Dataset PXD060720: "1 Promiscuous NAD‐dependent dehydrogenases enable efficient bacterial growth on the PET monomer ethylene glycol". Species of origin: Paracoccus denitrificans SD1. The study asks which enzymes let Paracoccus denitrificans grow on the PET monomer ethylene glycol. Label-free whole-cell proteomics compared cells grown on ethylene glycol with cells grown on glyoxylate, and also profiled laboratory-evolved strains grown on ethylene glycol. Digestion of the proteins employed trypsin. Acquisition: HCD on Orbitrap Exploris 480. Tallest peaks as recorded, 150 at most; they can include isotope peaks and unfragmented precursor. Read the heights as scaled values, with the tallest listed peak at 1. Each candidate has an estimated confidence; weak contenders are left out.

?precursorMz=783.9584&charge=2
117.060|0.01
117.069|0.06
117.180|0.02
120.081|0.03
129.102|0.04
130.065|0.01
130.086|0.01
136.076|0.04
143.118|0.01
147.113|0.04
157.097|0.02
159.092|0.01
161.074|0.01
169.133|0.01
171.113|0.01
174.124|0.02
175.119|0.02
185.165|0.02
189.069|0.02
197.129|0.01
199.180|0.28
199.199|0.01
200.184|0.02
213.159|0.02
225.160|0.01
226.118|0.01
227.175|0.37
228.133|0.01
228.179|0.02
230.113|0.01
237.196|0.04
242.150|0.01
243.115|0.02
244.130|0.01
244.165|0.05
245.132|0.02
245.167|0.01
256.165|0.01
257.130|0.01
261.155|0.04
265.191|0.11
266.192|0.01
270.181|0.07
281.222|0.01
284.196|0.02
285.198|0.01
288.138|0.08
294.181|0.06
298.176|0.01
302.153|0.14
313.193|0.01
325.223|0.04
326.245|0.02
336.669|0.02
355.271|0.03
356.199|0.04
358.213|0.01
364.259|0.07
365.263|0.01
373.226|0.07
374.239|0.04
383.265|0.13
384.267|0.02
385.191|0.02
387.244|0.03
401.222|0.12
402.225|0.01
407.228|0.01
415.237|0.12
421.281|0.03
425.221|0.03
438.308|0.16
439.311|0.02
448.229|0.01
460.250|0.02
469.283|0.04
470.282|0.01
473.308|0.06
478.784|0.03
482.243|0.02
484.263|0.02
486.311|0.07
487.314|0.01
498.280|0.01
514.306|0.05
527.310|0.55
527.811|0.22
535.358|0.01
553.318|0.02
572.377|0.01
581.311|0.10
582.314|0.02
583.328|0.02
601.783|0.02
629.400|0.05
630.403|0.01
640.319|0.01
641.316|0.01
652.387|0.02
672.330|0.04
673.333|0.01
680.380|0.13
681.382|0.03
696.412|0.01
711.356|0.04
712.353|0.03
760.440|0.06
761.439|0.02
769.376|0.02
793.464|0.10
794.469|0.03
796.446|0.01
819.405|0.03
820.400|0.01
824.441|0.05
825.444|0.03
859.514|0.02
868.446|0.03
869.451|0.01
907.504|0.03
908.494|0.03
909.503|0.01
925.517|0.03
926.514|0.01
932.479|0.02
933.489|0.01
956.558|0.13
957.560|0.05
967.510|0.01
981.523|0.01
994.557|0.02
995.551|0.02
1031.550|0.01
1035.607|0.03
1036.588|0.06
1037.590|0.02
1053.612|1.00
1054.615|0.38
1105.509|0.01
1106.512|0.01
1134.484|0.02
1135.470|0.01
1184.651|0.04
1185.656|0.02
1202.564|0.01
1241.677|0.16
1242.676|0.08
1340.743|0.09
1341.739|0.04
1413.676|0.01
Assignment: LLVGMPPVMGVVLNK (prob. 0.99)
Chemical formula: C72H127N17O17S2
Theoretical neutral mass: 1565.9037 Da
Bond coverage: 13 of 14
Observed mass: 1565.902 Da
Labelled peaks: 129.102: y1-H2O, 130.086: y1-NH3, 147.113: y1, 157.097: internal VG, 161.074: internal GM-CO, 169.133: internal PV-CO, 185.165: internal LV-CO, 189.069: internal GM, 197.129: internal PV, 199.180: a2, 200.184: a2 M+1, 213.159: internal LV, 227.175: b2, 228.133: internal LN, 228.179: b2 M+1, 244.130: y2-NH3, 256.165: internal GVV, 261.155: y2, 270.181: internal LVG, 288.138: internal VGM, 294.181: internal PPV, 326.245: b3, 355.271: a4, 374.239: y3, 383.265: b4, 384.267: b4 M+1, 385.191: internal VGMP, 401.222: internal LVGM, 402.225: internal LVGM M+1, 425.221: internal MPPV, 473.308: y4, 478.784: y9++, 482.243: internal PPVMG, 484.263: internal PVMGV, 486.311: a5, 487.314: a5 M+1, 514.306: b5, 527.310: y10++, 527.811: y10++ M+1, 572.377: y5, 581.311: internal PPVMGV, 582.314: internal PPVMGV M+1, 583.328: internal PVMGVV, 629.400: y6, 630.403: y6 M+1, 760.440: y7, 761.439: y7 M+1, 859.514: y8, 956.558: y9, 957.560: y9 M+1, 1036.588: y10-NH3, 1037.590: y10-NH3 M+1, 1053.612: y10, 1054.615: y10 M+1, 1184.651: y11, 1185.656: y11 M+1, 1241.677: y12, 1242.676: y12 M+1, 1340.743: y13, 1341.739: y13 M+1